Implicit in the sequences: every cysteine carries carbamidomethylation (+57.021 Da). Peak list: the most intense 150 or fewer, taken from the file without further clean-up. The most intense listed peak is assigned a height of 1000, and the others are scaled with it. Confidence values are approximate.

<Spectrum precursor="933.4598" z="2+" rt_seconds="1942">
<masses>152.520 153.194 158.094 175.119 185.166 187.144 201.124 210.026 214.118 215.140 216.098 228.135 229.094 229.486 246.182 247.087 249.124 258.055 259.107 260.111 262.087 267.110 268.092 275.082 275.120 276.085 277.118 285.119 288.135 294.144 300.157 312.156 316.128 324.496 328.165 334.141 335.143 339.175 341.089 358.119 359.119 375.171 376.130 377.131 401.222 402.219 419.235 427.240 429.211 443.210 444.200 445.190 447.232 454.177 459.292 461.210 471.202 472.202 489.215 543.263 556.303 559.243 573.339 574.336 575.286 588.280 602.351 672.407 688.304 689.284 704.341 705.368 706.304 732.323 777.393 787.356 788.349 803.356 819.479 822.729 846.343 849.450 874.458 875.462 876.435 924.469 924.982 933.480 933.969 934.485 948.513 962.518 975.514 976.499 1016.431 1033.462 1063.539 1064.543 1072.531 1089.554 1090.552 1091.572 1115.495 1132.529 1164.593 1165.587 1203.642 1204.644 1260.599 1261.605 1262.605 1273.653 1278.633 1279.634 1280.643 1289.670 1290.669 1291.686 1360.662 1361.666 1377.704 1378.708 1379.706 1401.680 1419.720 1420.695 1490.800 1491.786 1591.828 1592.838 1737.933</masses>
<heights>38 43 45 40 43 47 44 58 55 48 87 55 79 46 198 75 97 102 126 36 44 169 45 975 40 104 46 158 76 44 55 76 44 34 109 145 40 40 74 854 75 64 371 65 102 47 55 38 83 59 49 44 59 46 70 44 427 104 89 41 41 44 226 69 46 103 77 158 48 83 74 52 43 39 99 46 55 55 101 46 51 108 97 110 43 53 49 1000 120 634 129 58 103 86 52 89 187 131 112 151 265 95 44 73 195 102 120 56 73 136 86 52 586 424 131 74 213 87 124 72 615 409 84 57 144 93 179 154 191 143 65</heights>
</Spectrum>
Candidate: NCTIVNTDEFVNNVVK
Confidence: high
Theoretical neutral mass: 1864.8989 Da; Error: +3.3 ppm; Observed mass: 1864.905 Da
Peak assignments: 187.144 int TI-CO, 214.118 int VN, 215.140 int TI, 216.098 int NT, 229.094 int NN, 246.182 y2, 247.087 a2, 258.055 b2-NH3, 262.087 int CT, 275.082 b2, 276.085 b2 iso1, 328.165 int VNN, 358.119 b3-H2O, 359.119 b3-H2O iso1, 375.171 int CTI, 376.130 b3, 377.131 b3 iso1, 459.292 y4, 471.202 b4-H2O, 472.202 b4-H2O iso1, 489.215 b4, 556.303 y5-NH3, 573.339 y5, 588.280 b5, 672.407 y6, 819.479 y7, 876.435 y15 2+, 924.469 p-H2O 2+, 948.513 y8, 1063.539 y9, 1064.543 y9 iso1, 1164.593 y10, 1165.587 y10 iso1, 1261.605 y11-NH3, 1262.605 y11-NH3 iso1, 1278.633 y11, 1279.634 y11 iso1, 1280.643 y11 iso2, 1360.662 y12-NH3, 1361.666 y12-NH3 iso1, 1377.704 y12, 1378.708 y12 iso1, 1379.706 y12 iso2, 1490.800 y13, 1591.828 y14, 1592.838 y14 iso1
Another precursor seems to contribute: EFGLESINTGLNSEQVK [z=2] - 277.118 b2, 334.141 b3, 975.514 y9, 1089.554 y10, 1289.670 y12

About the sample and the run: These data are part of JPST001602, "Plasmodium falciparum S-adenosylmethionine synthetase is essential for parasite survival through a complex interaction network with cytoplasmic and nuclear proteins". Recorded for this sample: organism: Plasmodium falciparum; strain: NF54; extract: streptavidin pull-down of biotinylated proteins; method: nanoLC-MS/MS Orbitrap Exploris 480 DDA positive mode. Protein digestion was performed with trypsin. Tandem mass spectra were obtained by HCD.